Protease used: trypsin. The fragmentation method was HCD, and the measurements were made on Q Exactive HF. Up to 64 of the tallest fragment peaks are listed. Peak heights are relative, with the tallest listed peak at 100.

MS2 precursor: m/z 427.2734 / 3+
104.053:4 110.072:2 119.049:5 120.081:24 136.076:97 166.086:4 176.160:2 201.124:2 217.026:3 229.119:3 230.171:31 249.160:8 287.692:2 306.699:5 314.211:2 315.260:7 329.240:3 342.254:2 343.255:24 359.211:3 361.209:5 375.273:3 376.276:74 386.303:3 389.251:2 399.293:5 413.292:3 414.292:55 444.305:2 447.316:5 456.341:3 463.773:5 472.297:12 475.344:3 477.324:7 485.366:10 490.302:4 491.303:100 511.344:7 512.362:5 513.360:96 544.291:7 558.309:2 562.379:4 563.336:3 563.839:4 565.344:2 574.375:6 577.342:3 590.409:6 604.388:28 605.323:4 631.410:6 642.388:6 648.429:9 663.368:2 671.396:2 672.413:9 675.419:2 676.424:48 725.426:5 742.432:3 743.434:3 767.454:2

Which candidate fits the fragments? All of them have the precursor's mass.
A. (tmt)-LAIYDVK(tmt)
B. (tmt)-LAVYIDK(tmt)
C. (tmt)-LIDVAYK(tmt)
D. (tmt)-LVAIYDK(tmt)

B, peptide (tmt)-LAVYIDK(tmt). b and y ions matched: 4 for A, 8 for B, 3 for C and 5 for D.

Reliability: 0.98
Annotation: {"136.08": "imm(Y)", "201.12": "internal-ID-CO", "229.12": "internal-ID", "230.17": "tag ion", "315.26": "a1", "343.26": "b1", "376.28": "y1", "414.29": "b2", "485.37": "a3", "491.30": "y2", "513.36": "b3", "604.39": "y3", "648.43": "a4", "676.42": "b4", "767.45": "y4"}